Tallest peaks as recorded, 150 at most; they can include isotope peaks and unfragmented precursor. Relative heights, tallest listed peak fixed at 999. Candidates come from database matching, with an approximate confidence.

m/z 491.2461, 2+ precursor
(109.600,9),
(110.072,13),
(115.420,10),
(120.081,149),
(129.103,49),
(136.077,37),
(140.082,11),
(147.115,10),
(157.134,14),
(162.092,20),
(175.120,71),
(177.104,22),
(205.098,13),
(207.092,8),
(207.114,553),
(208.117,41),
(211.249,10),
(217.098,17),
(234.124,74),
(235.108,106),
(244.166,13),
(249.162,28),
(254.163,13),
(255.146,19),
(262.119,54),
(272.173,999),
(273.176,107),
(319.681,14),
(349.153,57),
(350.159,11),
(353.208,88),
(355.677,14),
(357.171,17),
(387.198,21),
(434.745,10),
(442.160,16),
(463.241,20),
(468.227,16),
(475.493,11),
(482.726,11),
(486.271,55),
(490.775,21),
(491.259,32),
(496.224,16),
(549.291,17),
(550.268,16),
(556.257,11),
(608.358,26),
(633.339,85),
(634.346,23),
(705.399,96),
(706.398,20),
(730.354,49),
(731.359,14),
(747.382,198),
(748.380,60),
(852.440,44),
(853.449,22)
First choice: SFNFVDPR (99%)
Modified residues: none | Formula: C45H64N12O13 | Mass error: +6.2 ppm | Taxon: Acididesulfobacillus acetoxydans
Annotated peaks: 120.081 (imm. F) | 175.120 (y1+) | 207.114 (a2+) | 208.117 (a2+ M+1) | 217.098 (b2-H2O+) | 234.124 (int. FN-CO) | 235.108 (b2+) | 254.163 (y2-H2O+) | 255.146 (y2-NH3+) | 262.119 (int. FN) | 272.173 (y2+) | 273.176 (y2+ M+1) | 349.153 (b3+) | 350.159 (b3+ M+1) | 387.198 (y3+) | 468.227 (a4+) | 482.726 (p-NH3++) | 486.271 (y4+) | 496.224 (b4+) | 633.339 (y5+) | 634.346 (y5+ M+1) | 730.354 (y6-NH3+) | 731.359 (y6-NH3+ M+1) | 747.382 (y6+) | 748.380 (y6+ M+1)

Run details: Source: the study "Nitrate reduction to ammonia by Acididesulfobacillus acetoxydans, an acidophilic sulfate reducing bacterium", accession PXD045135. Taxonomy: Acididesulfobacillus acetoxydans. Sample details: strain: DSM 29876; material: cells; medium: anoxic basal medium with glycerol and yeast extract; time: mid-exponential phase; treatment: nitrate as electron acceptor (20 mM nitrate). The digest was prepared with trypsin. The mass spectrometer used was Orbitrap Exploris 480, with HCD as the fragmentation method.